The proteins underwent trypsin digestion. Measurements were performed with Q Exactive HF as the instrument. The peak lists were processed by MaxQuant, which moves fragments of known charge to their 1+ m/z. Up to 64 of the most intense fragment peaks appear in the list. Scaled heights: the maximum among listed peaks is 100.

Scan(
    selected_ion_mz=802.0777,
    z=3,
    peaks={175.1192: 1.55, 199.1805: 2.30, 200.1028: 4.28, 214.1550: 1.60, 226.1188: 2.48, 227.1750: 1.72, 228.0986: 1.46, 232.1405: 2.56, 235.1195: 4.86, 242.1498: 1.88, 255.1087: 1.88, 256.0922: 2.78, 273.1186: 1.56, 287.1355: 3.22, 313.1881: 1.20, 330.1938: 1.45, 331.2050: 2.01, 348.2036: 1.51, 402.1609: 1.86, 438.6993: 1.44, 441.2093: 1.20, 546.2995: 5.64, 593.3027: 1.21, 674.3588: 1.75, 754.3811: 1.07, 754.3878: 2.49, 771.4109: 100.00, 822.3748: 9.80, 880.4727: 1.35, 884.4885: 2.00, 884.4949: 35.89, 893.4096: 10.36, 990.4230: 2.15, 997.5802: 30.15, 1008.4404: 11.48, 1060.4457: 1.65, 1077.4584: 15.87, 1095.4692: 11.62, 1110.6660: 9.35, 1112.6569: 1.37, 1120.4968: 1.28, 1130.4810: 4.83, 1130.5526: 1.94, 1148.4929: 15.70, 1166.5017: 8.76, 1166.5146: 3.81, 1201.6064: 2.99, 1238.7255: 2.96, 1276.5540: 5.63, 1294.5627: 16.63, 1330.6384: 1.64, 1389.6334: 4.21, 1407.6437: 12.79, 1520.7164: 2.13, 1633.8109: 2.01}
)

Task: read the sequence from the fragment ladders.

Charge 3+ and m/z 802.0777 put the neutral mass of the precursor at 2403.211 Da.

From a start of water plus a proton (19.018), the y ions read from the C-terminal end:
y1 175.1192: +156.1014 = R
y2 232.1405: +57.0213 = G
y3 331.2050: +99.0645 = V
y5 546.2995: +215.0945 = a gap (could be N + T, or Q + S, in either order)
y6 674.3588: +128.0593 = Q
y7 771.4109: +97.0521 = P
y8 884.4949: +113.0840 = L/I
y9 997.5802: +113.0853 = L/I
y10 1110.6660: +113.0858 = L/I
y11 1238.7255: +128.0595 = Q
Going from the last y ion to the whole peptide (MH+): 1165.49 = a gap (residues unknown)

The b-ion series, read from the N-terminus, with a start of 1.007 (one proton):
b2 235.1195: +234.1122 = a gap (could be A + Y, or F + S, or H + P, in either order)
b3 348.2036: +113.0841 = L/I
b(n) 593.3027: +245.0991 = a gap (could be M + N, in either order)
b(n) 822.3748: +229.0721 = a gap (could be D + N, in either order)
b(n) 893.4096: +71.0348 = A
b(n) 1008.4404: +115.0308 = D
b(n) 1095.4692: +87.0288 = S
b(n) 1166.5017: +71.0325 = A
b(n) 1294.5627: +128.0610 = Q
b(n) 1407.6437: +113.0810 = L/I
b(n) 1520.7164: +113.0727 = L/I
b(n) 1633.8109: +113.0945 = L/I

Sequence with mass gaps: <gap 234.1122>L<gap 245.0991><gap 229.0721>ADSAQLLLPQ<gap 215.0945>VGR. Each L may be isoleucine.

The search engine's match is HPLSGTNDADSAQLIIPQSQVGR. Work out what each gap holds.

HP weighs 234.112, for the gap of 234.1122.
SGT weighs 245.101, for the gap of 245.0991.
ND weighs 229.070, for the gap of 229.0721.
SQ weighs 215.091, for the gap of 215.0945.
Its calculated mass is 2403.214 Da, and the precursor gives 2403.211.

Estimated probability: 0.99
Assigned peaks:
y7: 771.4109
y8: 884.4949
y9: 997.5802
b13: 1294.5627
b11-H2O: 1077.4584
b12-H2O: 1148.4929
b14: 1407.6437
b11: 1095.4692
b10: 1008.4404
b9: 893.4096
b8: 822.3748
y10: 1110.6660
b12: 1166.5017
y5: 546.2995
b13-H2O: 1276.5540
b2: 235.1195
int. AQ: 200.1028
b14-H2O: 1389.6334
int. SAQ: 287.1355
y11: 1238.7255
y2: 232.1405
int. PQ: 226.1188
int. LI-CO: 199.1805
b10-H2O: 990.4230
b15: 1520.7164
y3: 331.2050
b16: 1633.8109
int. GTN-H2O: 255.1087
int. QL: 242.1498
int. TNDA: 402.1609
y6: 674.3588
int. LI: 227.1750
int. QL-CO: 214.1550
int. GTN: 273.1186
y1: 175.1192
b3: 348.2036
b3-H2O: 330.1938
b9-NH3^2+: 438.6993
b6: 593.3027
int. AQL: 313.1881
int. PQSQ: 441.2093
y7-NH3: 754.3811